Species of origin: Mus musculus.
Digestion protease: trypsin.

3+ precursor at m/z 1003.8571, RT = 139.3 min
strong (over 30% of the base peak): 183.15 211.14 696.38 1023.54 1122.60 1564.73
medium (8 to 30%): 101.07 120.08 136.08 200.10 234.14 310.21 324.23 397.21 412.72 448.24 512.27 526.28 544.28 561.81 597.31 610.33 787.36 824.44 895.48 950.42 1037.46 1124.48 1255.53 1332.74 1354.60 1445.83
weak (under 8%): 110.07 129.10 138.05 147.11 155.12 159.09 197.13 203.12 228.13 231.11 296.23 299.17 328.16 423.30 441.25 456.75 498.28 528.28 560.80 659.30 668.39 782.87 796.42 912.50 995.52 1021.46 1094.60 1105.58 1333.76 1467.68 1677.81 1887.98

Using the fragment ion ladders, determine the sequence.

Precursor: m/z 1003.8571; charge: 3+; neutral mass: 3008.549 Da.

Reading the y ions from the C-terminus, with water plus a proton (19.018) as the start:
y1 147.11: +128.09 = K
y2 234.14: +87.03 = S
y3 397.21: +163.07 = Y
y4 544.28: +147.07 = F
y6 787.36: +243.08 = a gap that may be D + Q, or E + N (this step gives no order)
y7 950.42: +163.06 = Y
y8 1037.46: +87.04 = S
y9 1124.48: +87.02 = S
y10 1255.53: +131.05 = M
y11 1354.60: +99.07 = V
y12 1467.68: +113.08 = L/I
y13 1564.73: +97.05 = P
y14 1677.81: +113.08 = L/I
Step from the last y ion to MH+: 1331.75 = an unassigned stretch

b series read N-terminus first; origin at a proton (1.007):
b? 526.28: +525.27 = an unassigned stretch
b? 597.31: +71.03 = A
b? 696.38: +99.07 = V
b? 824.44: +128.06 = Q
b? 895.48: +71.04 = A
b? 1023.54: +128.06 = Q
b? 1122.60: +99.06 = V
b? 1332.74: +210.14 = a gap that may be L/I + P (this step gives no order)
b? 1445.83: +113.09 = L/I

Sequence with mass gaps: [gap 525.27]AVQAQV[gap 210.14]LPLVMSSY[gap 243.08]FYSK. Read L as L or I.

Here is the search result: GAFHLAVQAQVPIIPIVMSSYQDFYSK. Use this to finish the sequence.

525.27: GAFHL, 525.270 by calculation
210.14: PI, 210.137 by calculation
243.08: QD, 243.086 by calculation
Its calculated mass is 3008.547 Da, and the precursor gives 3008.549.

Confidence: high
Fragment matches: a2 101.07; imm. H 110.07; imm. F 120.08; y1-18 129.10; imm. Y 136.08; y1 147.11; internal-PI-28 183.15; internal-VP 197.13; internal-QA 200.10; internal-VM-28 203.12; internal-PI 211.14; internal-VQ 228.13; internal-VM 231.11; y2 234.14; internal-AVQ 299.17; internal-VPI 310.21; internal-PII 324.23; internal-QAQ 328.16; y3 397.21; b8^2+ 412.72; internal-VPII 423.30; internal-PIVM 441.25; b9^2+ 448.24; a5 498.28; b10^2+ 512.27; b5 526.28; internal-PIVMS 528.28; y4 544.28; b11^2+ 561.81; b6 597.31; b12^2+ 610.33; a7 668.39; b7 696.38; y13^2+ 782.87; y6 787.36; b8 824.44; b9 895.48; y7 950.42; b10 1023.54; y8 1037.46; a11 1094.60; b11-17 1105.58; b11 1122.60; y9 1124.48; y10 1255.53; b13 1332.74; y11 1354.60; b14 1445.83; y12 1467.68; y13 1564.73; y14 1677.81